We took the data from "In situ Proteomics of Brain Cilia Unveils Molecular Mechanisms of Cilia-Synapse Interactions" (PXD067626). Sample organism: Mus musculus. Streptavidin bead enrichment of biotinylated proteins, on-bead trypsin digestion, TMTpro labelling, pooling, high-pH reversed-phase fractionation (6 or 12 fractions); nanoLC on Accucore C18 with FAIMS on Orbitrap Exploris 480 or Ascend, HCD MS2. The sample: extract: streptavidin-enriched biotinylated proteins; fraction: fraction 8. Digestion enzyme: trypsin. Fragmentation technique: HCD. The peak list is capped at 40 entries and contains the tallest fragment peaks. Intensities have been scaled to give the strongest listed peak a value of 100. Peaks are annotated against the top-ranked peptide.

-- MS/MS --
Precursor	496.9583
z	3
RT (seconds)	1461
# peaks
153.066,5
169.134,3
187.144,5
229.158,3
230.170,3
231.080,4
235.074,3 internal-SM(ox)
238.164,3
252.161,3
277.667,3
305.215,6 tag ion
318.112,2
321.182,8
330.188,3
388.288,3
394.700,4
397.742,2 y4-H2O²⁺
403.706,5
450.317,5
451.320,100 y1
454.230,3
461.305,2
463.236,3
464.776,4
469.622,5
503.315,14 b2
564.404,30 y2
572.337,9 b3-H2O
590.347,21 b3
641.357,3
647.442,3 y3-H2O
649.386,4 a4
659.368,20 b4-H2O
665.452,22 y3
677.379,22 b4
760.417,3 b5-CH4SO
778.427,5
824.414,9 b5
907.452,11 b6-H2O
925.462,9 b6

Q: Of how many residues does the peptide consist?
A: Number of residues: 8.

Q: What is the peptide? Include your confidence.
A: (tmtpro)-PTSSM(ox)TIK(tmtpro)
Assignment confidence: high, 99%

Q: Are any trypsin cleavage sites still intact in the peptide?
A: It has none.

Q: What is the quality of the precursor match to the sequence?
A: Theoretical m/z = 496.9578, thus error = +1.1 ppm.

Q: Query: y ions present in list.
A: y1, y2 and y3.